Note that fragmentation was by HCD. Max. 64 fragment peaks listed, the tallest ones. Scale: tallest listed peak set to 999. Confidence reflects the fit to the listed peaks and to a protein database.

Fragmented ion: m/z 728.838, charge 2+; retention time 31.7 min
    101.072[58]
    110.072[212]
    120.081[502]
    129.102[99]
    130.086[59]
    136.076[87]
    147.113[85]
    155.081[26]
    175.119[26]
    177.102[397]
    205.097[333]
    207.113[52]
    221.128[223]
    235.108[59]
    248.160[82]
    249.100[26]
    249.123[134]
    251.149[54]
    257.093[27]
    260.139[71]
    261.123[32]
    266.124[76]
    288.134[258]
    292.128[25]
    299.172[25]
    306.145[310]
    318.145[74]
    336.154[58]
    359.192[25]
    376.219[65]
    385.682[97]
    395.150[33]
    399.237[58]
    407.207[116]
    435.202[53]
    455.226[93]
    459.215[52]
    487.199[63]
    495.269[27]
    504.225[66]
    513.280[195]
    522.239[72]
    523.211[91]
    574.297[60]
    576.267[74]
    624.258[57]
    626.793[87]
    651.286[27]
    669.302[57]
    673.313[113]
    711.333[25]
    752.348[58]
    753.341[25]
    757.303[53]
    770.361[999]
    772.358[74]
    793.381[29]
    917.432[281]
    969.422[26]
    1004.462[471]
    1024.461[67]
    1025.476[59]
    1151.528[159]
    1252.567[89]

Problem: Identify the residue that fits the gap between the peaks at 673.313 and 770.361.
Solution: They sit 97.048 apart, and that matches proline (P) (residue mass 97.053).

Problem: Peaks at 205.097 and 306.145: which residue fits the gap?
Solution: The gap equals 101.048 and corresponds to threonine (T), which has a residue mass of 101.048.

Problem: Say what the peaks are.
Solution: y1 +K at 147.113, y2 +T at 248.160, y3 +Q at 376.219, y4 +H at 513.280, y5 +C[Carbamidomethyl] at 673.313, y6 +P at 770.361, y6^2+ at 385.682, y7 +F at 917.432, y7^2+ at 459.215, y8 +S at 1004.462, y9 +F at 1151.528, y9^2+ at 576.267, y10 +T at 1252.567, y10^2+ at 626.793, b2 +GF at 205.097, b3 +T at 306.145, y1-H2O at 129.102, y1-NH3 at 130.086, y3-NH3 at 359.192, y4-H2O at 495.269, y6-H2O at 752.348, y6-NH3 at 753.341, b3-H2O at 288.134, b4-H2O at 435.202, b5-H2O at 522.239, b6-H2O at 669.302, a2 at 177.102, internal FS-CO at 207.113, internal FT-CO at 221.128, internal FS at 235.108, internal FT at 249.123, internal HQ at 266.124, internal TFS-H2O at 318.145, internal TFS at 336.154, internal PC[Carbamidomethyl]H at 395.150, internal PC[Carbamidomethyl]HQ at 523.211, internal PC[Carbamidomethyl]HQT at 624.258, immonium Q at 101.072, immonium H at 110.072, immonium F at 120.081

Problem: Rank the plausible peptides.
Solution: GFTFSFPC[Carbamidomethyl]HQTK (firm)

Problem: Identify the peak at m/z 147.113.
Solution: m/z 147.113 is identified as y1, representing the last residue (K), charge 1+.

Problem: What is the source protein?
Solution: Hexokinase-2 (HK2, P52789), residues 151 to 162.

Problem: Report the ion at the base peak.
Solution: The signal at m/z 770.361 is annotated y6: the last 6 residues (PCHQTK), charge 1+.